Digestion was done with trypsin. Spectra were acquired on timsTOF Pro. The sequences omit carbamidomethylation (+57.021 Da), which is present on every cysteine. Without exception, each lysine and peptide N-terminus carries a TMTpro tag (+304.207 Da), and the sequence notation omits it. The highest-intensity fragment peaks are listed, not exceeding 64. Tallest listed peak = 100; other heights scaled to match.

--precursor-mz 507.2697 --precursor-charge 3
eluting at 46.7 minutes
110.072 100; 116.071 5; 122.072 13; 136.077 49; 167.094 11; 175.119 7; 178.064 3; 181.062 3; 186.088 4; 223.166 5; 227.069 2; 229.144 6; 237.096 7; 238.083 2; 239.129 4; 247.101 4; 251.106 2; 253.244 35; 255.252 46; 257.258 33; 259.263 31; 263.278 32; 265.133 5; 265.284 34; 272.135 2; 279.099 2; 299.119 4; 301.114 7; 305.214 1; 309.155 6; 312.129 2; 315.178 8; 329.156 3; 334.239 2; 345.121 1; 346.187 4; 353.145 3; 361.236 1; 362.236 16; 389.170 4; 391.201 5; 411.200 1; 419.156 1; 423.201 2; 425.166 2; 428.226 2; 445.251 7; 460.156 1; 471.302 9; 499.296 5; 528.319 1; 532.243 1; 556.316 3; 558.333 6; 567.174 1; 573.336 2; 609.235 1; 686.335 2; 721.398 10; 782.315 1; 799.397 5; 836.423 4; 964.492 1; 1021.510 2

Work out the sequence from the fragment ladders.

The precursor ion at m/z 507.2697 carries charge 3+, so its neutral mass is 1518.787 Da.

Stepping through the y ions from the C-terminus, beginning from water plus a proton (19.018):
y1 175.119: +156.101 = R
y3 346.187: +171.068 = tentatively G + N, order unknown
y4 445.251: +99.064 = V
y5 558.333: +113.082 = L/I
y6 721.398: +163.065 = Y
y7 836.423: +115.025 = D
y8 964.492: +128.069 = Q
y9 1021.510: +57.018 = G
Step from the final y ion to the whole peptide (MH+): 498.28 = tentatively G + H, after taking off the terminal +304.21, order unknown

b ladder, starting at 1.007 for a proton, read from the N-terminus:
b1 362.236: +361.229 = G with the terminal +304.21
b2 499.296: +137.060 = H
b3 556.316: +57.020 = G
b5 799.397: +243.081 = tentatively D + Q, or E + N, or G + W, order unknown

Reading, N- to C-terminus: GHGQDYLV(171.068 Da)R (unresolved stretches are given as masses). I and L are not distinguished.

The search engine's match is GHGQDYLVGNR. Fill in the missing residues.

GN weighs 171.064, for the gap of 171.068.
The peptide's calculated mass is 1518.786 Da.

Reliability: very high, 99%
Peaks accounted for:
* 110.072 = imm H
* 136.077 = imm Y
* 175.119 = y1
* 186.088 = int GQ
* 272.135 = y2-17
* 279.099 = int DY
* 301.114 = int GQD
* 305.214 = tag ion
* 329.156 = y3-17
* 334.239 = a1
* 346.187 = y3
* 362.236 = b1
* 391.201 = b5-18^2
* 428.226 = y4-17
* 445.251 = y4
* 471.302 = a2
* 499.296 = b2
* 528.319 = a3
* 556.316 = b3
* 558.333 = y5
* 721.398 = y6
* 799.397 = b5
* 836.423 = y7
* 964.492 = y8
* 1021.510 = y9